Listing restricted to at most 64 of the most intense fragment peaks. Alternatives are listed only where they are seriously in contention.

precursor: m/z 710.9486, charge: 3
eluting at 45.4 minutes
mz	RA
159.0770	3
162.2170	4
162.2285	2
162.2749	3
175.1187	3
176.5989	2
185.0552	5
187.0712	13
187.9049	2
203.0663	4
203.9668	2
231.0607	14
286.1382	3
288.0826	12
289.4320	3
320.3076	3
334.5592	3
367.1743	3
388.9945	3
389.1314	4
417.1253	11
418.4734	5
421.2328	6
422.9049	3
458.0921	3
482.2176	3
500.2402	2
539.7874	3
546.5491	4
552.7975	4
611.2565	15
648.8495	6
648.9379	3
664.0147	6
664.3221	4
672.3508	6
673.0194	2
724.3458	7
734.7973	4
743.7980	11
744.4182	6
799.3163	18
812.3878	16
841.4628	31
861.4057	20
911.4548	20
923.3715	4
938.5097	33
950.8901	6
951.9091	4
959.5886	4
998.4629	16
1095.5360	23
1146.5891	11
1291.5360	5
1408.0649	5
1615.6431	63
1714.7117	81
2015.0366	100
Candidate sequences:
#1 DDGEVEEEDDHHIEFC(cam)R, high
PTMs: carbamidomethylation on C16
Calculated monoisotopic mass: 2129.8232 Da
Bonds covered: 11 of 16
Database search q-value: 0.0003
Protein: Chromodomain-helicase-DNA-binding protein 4 isoform X1 (chd4b, A0A6P6R2B1)
Location: 443-459
Residues whose order the peaks leave open: E7-D10, F15-C16
Fragment matches: y13 at 1714.7117 | y12 at 1615.6431 | y6 at 861.4057 | y12-H2O²⁺ at 799.3163 | y7 at 998.4629 | y4 at 611.2565 | b2 at 231.0607 | GE internal at 187.0712 | b3 at 288.0826 | y11²⁺ at 743.7980 | b4 at 417.1253 | y5 at 724.3458 | y15²⁺ at 950.8901 | y11-H2O²⁺ at 734.7973 | a4 at 389.1314 | a2 at 203.0663 | y1 at 175.1187 | y3 at 482.2176 | GE-CO internal at 159.0770 | GEV internal at 286.1382

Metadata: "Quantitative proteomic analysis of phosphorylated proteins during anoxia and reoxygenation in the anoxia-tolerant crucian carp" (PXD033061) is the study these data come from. The sample was obtained from Carassius carassius. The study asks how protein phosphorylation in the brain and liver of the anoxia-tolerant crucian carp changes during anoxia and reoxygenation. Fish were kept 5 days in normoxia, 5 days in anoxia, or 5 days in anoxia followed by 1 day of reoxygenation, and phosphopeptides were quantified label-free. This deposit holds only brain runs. The digest was prepared with trypsin. Spectra were acquired on Q Exactive.